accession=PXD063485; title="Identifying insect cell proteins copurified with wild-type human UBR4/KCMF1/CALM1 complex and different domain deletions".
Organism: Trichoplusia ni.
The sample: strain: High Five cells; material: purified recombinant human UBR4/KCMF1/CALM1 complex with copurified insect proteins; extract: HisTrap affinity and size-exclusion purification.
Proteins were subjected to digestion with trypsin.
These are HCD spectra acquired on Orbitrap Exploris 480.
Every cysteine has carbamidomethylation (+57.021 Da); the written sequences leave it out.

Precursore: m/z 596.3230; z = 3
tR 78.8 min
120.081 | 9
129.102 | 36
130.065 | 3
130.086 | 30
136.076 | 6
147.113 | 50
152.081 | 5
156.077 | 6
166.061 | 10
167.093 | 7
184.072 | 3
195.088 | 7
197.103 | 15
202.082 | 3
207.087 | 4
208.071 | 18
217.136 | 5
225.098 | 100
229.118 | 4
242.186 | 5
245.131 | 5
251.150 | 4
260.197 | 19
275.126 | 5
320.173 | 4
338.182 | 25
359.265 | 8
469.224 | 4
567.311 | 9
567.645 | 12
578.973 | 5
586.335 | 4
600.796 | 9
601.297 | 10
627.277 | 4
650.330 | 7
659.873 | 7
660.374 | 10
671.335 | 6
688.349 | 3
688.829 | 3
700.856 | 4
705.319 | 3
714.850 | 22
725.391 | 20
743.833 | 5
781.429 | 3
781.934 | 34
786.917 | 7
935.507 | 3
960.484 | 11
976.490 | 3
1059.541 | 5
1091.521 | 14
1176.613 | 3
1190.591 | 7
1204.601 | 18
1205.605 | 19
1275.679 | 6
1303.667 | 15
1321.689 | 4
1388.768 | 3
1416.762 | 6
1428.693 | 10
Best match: SHLMFAVREEVEVLK
ID confidence: 0.99
Elemental formula: C80H131N21O23S; Precursor error: +1.4 ppm; Share of listed intensity explained: 67%; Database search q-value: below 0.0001; Protein's organism: Trichoplusia ni; Precursor neutral mass: 1785.947 Da; Order not shown by the fragments: A6-E10
Fragment assignments: 147.113 [y1]; 260.197 [y2]; 359.265 [y3]; 586.335 [y10++]; 659.873 [y11++]; 725.391 [y12++]; 781.934 [y13++]; 567.311 [y14+++]; 225.098 [b2]; 338.182 [b3]; 469.224 [b4]; 600.796 [b10++]; 650.330 [b11++]; 1428.693 [b12]; 714.850 [b12++]; 129.102 [y1-H2O]; 130.086 [y1-NH3]; 242.186 [y2-H2O]; 207.087 [b2-H2O]; 320.173 [b3-H2O]; 197.103 [a2]; 217.136 [internal LM-CO]; 229.118 [internal EV]; 245.131 [internal LM]; 251.150 [internal HL]; 120.081 [immonium F]; 567.645 [y14+++ isotope]; 601.297 [b10++ isotope]; 660.374 [y11++ isotope]